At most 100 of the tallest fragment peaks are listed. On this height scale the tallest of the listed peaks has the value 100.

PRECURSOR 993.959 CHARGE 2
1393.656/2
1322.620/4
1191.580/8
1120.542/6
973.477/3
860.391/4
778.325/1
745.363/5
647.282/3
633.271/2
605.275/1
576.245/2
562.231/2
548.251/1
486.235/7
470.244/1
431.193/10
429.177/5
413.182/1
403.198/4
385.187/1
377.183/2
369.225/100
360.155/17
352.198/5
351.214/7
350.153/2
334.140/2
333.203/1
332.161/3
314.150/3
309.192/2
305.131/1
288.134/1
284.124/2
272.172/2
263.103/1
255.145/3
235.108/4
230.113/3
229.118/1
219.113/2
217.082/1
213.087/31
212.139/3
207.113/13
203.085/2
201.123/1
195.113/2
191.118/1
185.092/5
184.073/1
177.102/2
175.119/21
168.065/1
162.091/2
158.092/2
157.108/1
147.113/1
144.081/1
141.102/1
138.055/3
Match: SFPDFAMAFLDFNDPPR, probability 99%
PTMs: none
Chemical formula: C93H127N21O26S
Share of listed intensity explained: 87%
Bonds covered: 12 of 16
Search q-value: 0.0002
Precursor neutral mass: 1985.903 Da
Ions assigned:
y1-H2O: 157.108
y1-NH3: 158.092
y1: 175.119
PD-CO internal: 185.092
FA-CO internal: 191.118
PP internal: 195.113
LD-CO internal: 201.123
AM internal: 203.085
a2: 207.113
PD internal: 213.087
FA internal: 219.113
LD internal: 229.118
b2: 235.108
y2-NH3: 255.145
DF internal: 263.103
y2: 272.172
b3-H2O: 314.150
b3: 332.161
DFA internal: 334.140
FAM internal: 350.153
y3-H2O: 351.214
y3-NH3: 352.198
FPD internal: 360.155
y3: 369.225
b4-H2O: 429.177
PDFA internal: 431.193
PDFAM internal: 562.231
b5-H2O: 576.245
PDFAMA internal: 633.271
b6-H2O: 647.282
y6: 745.363
b7-H2O: 778.325
y7: 860.391
y8: 973.477
y9: 1120.542
y10: 1191.580
y11: 1322.620
y12: 1393.656

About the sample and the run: Recorded for this sample: organism: Vibrio anguillarum. Protein digestion was performed with trypsin. Fragmentation by HCD; spectra measured on Q Exactive.